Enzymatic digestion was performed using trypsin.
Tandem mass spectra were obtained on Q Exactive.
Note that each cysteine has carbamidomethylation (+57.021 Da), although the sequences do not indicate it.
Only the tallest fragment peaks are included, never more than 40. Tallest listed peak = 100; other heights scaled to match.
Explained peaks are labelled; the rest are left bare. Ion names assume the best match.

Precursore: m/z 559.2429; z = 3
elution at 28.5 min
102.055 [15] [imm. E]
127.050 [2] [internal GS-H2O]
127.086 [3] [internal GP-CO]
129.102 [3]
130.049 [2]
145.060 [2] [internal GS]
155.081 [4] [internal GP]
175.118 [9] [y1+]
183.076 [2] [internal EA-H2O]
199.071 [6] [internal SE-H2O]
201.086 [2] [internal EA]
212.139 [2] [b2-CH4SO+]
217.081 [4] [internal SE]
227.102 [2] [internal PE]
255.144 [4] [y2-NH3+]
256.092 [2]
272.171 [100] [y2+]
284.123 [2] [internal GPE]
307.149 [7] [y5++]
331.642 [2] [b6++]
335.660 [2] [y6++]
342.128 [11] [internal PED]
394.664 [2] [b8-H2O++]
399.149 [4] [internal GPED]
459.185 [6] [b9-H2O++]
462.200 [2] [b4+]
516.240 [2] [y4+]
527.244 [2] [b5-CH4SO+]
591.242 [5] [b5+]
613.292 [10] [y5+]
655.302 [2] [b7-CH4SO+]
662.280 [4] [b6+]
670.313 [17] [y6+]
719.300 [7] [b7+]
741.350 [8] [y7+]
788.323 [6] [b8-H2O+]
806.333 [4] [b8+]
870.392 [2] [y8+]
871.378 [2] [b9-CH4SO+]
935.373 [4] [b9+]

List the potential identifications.
KM[+15.9949]ADEAGSEAGPEDPR
Probability: 90%

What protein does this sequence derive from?
Fibrinogen alpha chain (FGA, A0A3Q2HTG2), residues 688 to 703.

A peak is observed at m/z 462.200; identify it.
m/z 462.200, ion b4+, the first 4 residues (KMAD), charge 1+.